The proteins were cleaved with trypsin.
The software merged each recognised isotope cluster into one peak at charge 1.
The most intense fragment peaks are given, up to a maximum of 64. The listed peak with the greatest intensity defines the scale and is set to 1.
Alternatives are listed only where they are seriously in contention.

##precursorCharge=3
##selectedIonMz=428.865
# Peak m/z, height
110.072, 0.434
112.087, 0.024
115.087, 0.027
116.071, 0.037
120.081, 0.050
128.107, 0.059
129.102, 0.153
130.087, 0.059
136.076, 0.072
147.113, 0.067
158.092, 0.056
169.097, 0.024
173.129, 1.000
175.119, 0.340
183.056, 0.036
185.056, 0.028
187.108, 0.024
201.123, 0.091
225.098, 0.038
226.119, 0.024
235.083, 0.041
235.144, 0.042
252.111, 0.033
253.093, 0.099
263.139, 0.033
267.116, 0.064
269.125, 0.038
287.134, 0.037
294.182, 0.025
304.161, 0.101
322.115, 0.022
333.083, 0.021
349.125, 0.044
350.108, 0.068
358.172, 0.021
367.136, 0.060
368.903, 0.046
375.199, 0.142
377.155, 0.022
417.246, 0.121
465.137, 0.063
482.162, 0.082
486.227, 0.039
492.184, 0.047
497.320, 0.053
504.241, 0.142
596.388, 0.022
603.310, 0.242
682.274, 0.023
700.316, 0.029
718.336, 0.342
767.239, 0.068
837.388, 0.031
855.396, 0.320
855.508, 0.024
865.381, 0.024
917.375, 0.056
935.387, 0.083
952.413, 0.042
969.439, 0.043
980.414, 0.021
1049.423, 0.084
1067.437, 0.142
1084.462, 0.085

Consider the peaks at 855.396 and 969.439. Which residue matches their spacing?
gap=114.043; residue=asparagine (N); residue mass=114.043

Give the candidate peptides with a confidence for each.
SLDNHDVEAER, probability 0.99

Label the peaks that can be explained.
110.072 is imm(H); 112.087 is imm(R-NH3); 158.092 is y1-NH3+; 173.129 is a2+; 175.119 is y1+; 201.123 is b2+; 225.098 is internal HD-CO; 252.111 is internal NH; 253.093 is internal HD; 287.134 is y2-NH3+; 304.161 is y2+; 358.172 is y3-NH3+; 367.136 is internal DNH; 375.199 is y3+; 482.162 is internal DNHD; 486.227 is y4-H2O+; 504.241 is y4+; 603.310 is y5+; 682.274 is b6+; 718.336 is y6+; 837.388 is y7-H2O+; 855.396 is y7+; 952.413 is y8-NH3+; 969.439 is y8+; 1067.437 is y9-NH3+; 1084.462 is y9+